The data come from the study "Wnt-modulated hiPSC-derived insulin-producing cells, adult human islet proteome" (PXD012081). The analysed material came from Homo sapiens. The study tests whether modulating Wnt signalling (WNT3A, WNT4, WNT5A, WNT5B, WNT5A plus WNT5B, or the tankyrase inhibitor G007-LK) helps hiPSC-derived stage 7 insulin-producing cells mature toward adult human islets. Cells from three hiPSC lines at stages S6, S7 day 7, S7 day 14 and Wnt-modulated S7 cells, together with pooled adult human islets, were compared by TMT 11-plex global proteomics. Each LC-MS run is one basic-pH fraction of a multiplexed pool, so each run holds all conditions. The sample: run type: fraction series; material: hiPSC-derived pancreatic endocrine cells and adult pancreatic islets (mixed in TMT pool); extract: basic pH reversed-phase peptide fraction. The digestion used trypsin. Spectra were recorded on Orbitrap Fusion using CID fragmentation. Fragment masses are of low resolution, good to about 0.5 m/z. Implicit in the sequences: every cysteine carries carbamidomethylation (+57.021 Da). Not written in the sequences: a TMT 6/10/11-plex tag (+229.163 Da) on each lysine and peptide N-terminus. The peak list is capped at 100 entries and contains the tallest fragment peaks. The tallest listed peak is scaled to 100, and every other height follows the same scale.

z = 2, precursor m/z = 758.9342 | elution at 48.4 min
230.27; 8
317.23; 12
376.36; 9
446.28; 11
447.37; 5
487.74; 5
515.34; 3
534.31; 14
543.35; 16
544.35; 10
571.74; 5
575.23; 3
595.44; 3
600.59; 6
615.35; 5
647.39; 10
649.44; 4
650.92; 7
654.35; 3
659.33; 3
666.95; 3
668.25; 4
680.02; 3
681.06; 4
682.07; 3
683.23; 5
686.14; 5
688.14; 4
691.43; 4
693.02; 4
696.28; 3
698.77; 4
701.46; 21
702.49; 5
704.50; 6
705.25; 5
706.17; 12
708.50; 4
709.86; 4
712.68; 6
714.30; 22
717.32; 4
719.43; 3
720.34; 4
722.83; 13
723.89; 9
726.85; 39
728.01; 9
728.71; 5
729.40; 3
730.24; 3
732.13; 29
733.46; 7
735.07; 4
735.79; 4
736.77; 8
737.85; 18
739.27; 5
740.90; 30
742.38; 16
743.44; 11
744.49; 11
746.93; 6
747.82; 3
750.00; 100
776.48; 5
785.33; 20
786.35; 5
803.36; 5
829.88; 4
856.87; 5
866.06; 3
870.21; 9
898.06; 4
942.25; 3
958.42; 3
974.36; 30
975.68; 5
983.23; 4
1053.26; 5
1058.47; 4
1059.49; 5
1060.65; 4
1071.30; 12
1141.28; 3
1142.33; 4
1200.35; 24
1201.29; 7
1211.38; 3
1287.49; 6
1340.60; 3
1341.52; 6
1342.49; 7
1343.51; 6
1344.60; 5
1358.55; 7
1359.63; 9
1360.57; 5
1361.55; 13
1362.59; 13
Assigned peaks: {"317.23": "b1", "376.36": "y1", "515.34": "a3", "534.31": "y3", "543.35": "b3", "647.39": "y4", "750.00": "p-H2O²⁺", "776.48": "y5", "870.21": "b6", "974.36": "y7"}
Best candidate: SPEPTEISAK [99%]
Chemical formula: C61[13C]8H115N13[15N]2O22 | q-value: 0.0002 | Species: Homo sapiens | Neutral mass: 1515.854 Da | Residues the ladder does not order: P2-E3, P4-T5, S8-A9